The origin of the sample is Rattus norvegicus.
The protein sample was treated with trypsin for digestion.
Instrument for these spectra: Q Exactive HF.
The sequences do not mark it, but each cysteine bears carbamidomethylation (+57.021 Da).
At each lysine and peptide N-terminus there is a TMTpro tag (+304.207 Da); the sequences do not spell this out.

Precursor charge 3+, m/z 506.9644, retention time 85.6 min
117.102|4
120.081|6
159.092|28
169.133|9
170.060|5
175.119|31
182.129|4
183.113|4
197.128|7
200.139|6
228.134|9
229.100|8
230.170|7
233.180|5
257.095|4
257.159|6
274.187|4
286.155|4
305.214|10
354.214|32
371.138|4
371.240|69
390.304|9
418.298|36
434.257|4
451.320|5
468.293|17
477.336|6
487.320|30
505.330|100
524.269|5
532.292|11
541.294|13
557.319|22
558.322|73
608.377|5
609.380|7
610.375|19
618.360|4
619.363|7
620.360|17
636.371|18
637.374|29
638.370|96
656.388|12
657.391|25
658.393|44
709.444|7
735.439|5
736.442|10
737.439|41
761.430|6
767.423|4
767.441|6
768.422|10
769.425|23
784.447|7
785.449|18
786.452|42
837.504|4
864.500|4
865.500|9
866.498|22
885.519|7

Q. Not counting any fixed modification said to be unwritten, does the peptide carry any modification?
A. No reportable modification.

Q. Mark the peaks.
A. 175.119 is y1 +R | 274.187 is y2 +V | 371.240 is y3 +P | 557.319 is y4 +W | 656.388 is y5 +V | 784.447 is y6 +Q | 418.298 is b1 +L | 505.330 is b2 +S | 636.371 is b3 +M | 735.439 is b4 +V | 257.159 is y2-NH3 | 354.214 is y3-NH3 | 767.423 is y6-NH3 | 487.320 is b2-H2O | 618.360 is b3-H2O | 390.304 is a1 | 477.336 is a2 | 608.377 is a3 | 169.133 is PV-CO internal | 197.128 is PV internal | 200.139 is VQ-CO internal | 228.134 is VQ internal | 286.155 is VW internal | 159.092 is imm(W) | 305.214 is intact tag

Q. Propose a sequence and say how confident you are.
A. LSMVQVWPVR
Chance of being right: 0.99
Competing matches: none

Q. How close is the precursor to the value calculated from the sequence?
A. Calc. m/z 506.9644, error 0.0 ppm.